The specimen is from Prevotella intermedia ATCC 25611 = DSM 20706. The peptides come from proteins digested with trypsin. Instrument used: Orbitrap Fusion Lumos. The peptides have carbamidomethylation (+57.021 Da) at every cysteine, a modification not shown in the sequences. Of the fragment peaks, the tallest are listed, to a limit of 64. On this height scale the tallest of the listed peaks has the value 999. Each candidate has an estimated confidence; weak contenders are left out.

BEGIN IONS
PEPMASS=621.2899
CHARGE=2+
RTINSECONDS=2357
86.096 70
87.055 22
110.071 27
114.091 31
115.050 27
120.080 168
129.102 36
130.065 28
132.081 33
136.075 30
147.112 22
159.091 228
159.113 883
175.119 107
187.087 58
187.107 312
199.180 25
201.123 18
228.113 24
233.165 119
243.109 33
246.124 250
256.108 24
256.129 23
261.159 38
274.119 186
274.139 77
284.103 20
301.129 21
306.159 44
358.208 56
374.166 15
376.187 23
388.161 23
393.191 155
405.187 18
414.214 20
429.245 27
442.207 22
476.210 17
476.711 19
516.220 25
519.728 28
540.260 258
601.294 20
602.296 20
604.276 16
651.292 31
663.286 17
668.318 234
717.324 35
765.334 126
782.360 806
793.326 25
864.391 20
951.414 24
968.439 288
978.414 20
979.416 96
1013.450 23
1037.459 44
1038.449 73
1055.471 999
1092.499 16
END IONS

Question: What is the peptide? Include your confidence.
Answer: SVSWNQFSMR
Estimated probability: 99%

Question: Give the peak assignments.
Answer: imm N (87.055), imm F (120.080), imm W (159.091), a2 (159.113), y1 (175.119), b2 (187.107), internal-NQ (243.109), internal-SW-CO (246.124), internal-SW-H2O (256.108), b3-H2O (256.129), internal-SW (274.119), b3 (274.139), internal-WN (301.129), y2 (306.159), internal-SWN (388.161), y3 (393.191), b4-H2O (442.207), y7-NH3²⁺ (476.210), y7-NH3²⁺+i (476.711), internal-SWNQ (516.220), y8-NH3²⁺ (519.728), y4 (540.260), y5-NH3 (651.292), y5 (668.318), y6-NH3 (765.334), y6 (782.360), y7-NH3 (951.414), y7 (968.439), y8-H2O (1037.459), y8-NH3 (1038.449), y8 (1055.471)
Another precursor seems to contribute: FLDFDGDAPNK, 2+, precursor 619.79. Ions: y1 (147.112), b2 (261.159), y3 (358.208), b3 (376.187), y4 (429.245), y6 (601.294), b9 (978.414)